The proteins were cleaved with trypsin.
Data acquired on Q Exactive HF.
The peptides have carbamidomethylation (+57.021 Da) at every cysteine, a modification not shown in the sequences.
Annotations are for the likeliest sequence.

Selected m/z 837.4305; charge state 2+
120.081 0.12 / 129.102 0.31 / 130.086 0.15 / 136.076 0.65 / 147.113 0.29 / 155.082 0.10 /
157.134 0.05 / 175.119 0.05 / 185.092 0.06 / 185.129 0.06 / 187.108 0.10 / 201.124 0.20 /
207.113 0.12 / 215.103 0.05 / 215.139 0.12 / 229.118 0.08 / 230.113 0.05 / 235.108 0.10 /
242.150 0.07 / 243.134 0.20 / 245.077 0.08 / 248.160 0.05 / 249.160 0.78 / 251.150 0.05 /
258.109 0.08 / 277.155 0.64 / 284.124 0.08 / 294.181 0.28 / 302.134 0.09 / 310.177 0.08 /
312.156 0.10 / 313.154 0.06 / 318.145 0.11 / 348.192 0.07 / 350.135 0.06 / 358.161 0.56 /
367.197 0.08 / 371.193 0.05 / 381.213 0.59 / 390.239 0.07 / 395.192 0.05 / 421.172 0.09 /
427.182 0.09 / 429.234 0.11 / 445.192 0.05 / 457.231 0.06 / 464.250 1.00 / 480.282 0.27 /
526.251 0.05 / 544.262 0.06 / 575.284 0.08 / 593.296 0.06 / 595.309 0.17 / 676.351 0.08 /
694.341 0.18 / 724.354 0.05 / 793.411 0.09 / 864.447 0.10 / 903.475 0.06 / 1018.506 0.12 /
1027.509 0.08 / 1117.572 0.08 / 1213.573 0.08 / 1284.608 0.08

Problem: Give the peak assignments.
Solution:
ion	m/z
y4	464.25
a2	249.16
immonium Y	136.08
b2	277.16
y1-H2O	129.10
y1	147.11
internal VT	201.12
y6	694.34
y1-NH3	130.09
internal YA-CO	207.11
internal PGY	318.15
internal PG	155.08
y8	864.45
internal YA	235.11
y7	793.41
internal AGEY	421.17
y9	1027.51
internal AGE	258.11
y5-H2O	575.28
y2	310.18
internal EPG	284.12
y11	1213.57
y3	367.20
y12	1284.61
b3	390.24
internal YIA	348.19
internal IAG	242.15
internal IA	185.13
internal GEY	350.14
y5	593.30
internal IA-CO	157.13
internal IAGE	371.19

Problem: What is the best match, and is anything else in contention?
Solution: LYIAGEYAVTEPGYK
Confidence in the match: 90%

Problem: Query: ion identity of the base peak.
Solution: Assignment for m/z 464.250: y4, i.e. the last 4 residues (PGYK), charge 1+.